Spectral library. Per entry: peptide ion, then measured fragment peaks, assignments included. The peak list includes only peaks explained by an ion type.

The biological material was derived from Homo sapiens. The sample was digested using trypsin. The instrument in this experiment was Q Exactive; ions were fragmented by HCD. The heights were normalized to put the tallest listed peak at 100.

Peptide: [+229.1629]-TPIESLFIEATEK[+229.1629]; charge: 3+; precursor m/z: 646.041
(120.081, 92) <imm(F)>
(225.124, 12) <int IE-H2O>
(230.171, 56) <intact tag>
(243.134, 12) <int IE>
(331.218, 32) <b1>
(376.276, 100) <y1>
(487.309, 13) <y2-H2O>
(505.319, 84) <y2>
(541.356, 31) <b3>
(606.367, 65) <y3>
(659.393, 11) <y4-H2O>
(670.399, 48) <b4>
(677.404, 50) <y4>
(729.440, 9) <a5>
(739.420, 70) <b5-H2O>
(757.431, 93) <b5>
(788.436, 19) <y5-H2O>
(806.448, 38) <y5>
(842.521, 22) <a6>
(852.505, 19) <b6-H2O>
(870.516, 99) <b6>
(919.531, 11) <y6>
(989.589, 9) <a7>
(1017.583, 60) <b7>
Estimated confidence: confident, 99%

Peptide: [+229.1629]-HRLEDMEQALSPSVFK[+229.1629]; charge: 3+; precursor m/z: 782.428
(157.097, 13) <int SP-CO>
(167.082, 12) <int SP-H2O>
(185.092, 19) <int SP>
(230.170, 77) <intact tag>
(376.276, 74) <y1>
(383.232, 9) <b4(2+)>
(432.233, 12) <b5-NH3(2+)>
(440.746, 57) <b5(2+)>
(523.345, 92) <y2>
(570.787, 34) <b7(2+)>
(571.289, 39) <b7(2+) M+1>
(622.413, 28) <y3>
(634.817, 100) <b8(2+)>
(670.336, 49) <b9(2+)>
(670.837, 55) <b9(2+) M+1>
(709.446, 45) <y4>
(726.877, 13) <b10(2+)>
(727.378, 13) <b10(2+) M+1>
(806.498, 84) <y5>
(863.453, 8) <b5-NH3>
(880.486, 25) <b5>
(893.531, 35) <y6>
(1112.578, 9) <a7>
(1140.570, 17) <b7>
(1311.672, 16) <a9>
(1339.662, 13) <b9>
Estimated confidence: confident, 99%